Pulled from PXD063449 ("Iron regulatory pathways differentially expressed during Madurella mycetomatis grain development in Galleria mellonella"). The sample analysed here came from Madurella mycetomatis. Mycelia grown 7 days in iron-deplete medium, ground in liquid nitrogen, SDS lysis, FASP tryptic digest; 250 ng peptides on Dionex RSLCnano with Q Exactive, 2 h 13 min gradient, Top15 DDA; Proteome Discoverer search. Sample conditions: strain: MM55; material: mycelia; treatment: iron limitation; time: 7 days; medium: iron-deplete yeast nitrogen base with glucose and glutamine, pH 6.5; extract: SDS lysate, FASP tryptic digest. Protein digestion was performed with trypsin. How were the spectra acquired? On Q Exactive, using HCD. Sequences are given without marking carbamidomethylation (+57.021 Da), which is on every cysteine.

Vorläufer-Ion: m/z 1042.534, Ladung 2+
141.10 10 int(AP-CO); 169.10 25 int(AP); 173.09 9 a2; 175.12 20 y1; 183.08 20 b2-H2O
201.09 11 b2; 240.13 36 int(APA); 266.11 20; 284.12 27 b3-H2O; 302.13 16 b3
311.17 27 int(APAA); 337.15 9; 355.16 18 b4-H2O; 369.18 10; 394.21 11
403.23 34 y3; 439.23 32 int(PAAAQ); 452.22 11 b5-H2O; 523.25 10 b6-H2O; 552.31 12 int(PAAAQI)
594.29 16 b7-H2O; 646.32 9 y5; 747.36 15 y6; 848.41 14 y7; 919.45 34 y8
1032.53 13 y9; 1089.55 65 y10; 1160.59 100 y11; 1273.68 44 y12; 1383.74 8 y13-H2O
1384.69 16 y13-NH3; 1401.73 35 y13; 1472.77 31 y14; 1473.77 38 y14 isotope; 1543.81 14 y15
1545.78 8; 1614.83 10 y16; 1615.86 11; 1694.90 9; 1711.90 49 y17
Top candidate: EATAPAAAQIAGLATTQDVER
Chance of being right: 0.99
Could also be: none
Mods: none
Chemical formula: C87H146N26O33
Calculated mass: 2083.0546 Da
Share of listed intensity explained: 92%
Bond coverage: 17 of 20
Protein match: Glucose transporter rco-3 (MMYC01_203272, A0A175W9A8)
Organism: Madurella mycetomatis
Observed mass: 2083.053 Da
Stretches of unproven order: E1-A2, Q17-D18, V19-E20